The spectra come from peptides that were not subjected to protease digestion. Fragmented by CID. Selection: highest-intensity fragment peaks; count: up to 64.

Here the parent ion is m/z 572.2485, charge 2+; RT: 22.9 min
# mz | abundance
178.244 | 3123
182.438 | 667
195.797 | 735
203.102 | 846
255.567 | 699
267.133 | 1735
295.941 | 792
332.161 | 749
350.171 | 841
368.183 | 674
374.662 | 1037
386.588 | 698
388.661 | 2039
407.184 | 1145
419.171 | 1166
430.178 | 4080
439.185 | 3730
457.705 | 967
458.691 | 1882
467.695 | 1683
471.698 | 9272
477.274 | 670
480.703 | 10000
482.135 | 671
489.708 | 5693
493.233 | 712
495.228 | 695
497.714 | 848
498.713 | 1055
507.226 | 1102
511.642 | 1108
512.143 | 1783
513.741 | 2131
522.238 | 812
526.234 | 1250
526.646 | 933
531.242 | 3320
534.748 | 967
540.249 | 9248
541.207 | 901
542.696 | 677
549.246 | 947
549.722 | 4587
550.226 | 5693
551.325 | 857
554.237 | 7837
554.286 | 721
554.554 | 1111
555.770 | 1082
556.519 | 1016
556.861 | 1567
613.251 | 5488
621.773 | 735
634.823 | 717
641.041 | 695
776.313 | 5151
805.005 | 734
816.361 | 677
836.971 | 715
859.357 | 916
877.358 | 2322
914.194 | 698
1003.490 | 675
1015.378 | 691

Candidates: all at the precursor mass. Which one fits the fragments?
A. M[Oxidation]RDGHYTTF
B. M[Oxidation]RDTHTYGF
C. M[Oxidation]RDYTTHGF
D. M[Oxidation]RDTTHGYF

It is A, M[Oxidation]RDGHYTTF.

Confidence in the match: 99%
Fragment assignments:
| m/z | ion |
|---|---|
| 480.703 | b8-H2O 2+ |
| 540.249 | prec-CH4SO 2+ |
| 489.708 | b8 2+ |
| 613.251 | b5 |
| 776.313 | b6 |
| 430.178 | b7-H2O 2+ |
| 439.185 | b7 2+ |
| 531.242 | y4 |
| 877.358 | b7 |
| 388.661 | b6 2+ |
| 267.133 | y2 |
| 419.171 | b3 |
| 859.357 | b7-H2O |
| 350.171 | y3-H2O |
| 368.183 | y3 |